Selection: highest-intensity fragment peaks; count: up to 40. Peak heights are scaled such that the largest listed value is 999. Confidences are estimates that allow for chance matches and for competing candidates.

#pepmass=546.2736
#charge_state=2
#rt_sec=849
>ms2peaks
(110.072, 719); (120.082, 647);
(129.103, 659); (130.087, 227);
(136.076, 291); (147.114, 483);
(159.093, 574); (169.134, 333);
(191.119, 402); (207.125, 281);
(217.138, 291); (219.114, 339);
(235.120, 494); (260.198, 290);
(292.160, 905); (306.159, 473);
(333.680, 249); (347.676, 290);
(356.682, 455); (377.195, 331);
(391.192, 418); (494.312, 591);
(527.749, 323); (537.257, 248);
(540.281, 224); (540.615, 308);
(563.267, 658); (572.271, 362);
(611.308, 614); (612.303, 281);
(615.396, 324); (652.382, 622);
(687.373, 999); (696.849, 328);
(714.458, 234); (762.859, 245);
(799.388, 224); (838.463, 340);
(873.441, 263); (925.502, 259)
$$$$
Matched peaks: 147.114: y1 +K, 687.373: y7, 873.441: y9 +AD, 219.114: b2 +FA, 129.103: y1-18, 130.087: y1-17, 191.119: a2, 537.257: parent-18^2+, 120.082: imm(F)
Candidate: FAADPGLSGEK (prob. 0.90)
Elemental formula: C48H74N12O17 | Precursor error: +2.9 ppm | Explained intensity: 26% | Backbone bonds with an ion: 3 of 10 | Source protein: Transcription-repair-coupling factor (mfd, A0A8S0XAI6) | Protein's organism: Acididesulfobacillus acetoxydans | Neutral mass: 1090.533 Da

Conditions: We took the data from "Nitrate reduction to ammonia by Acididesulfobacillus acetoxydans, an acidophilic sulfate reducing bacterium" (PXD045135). The sample comes from Acididesulfobacillus acetoxydans. Conditions of this sample: strain: DSM 29876; material: cells; medium: anoxic basal medium with glycerol and yeast extract; time: mid-exponential phase; treatment: sulfate as electron acceptor (20 mM sulfate). Digestion enzyme: trypsin. Instrument and fragmentation method: Orbitrap Exploris 480, HCD.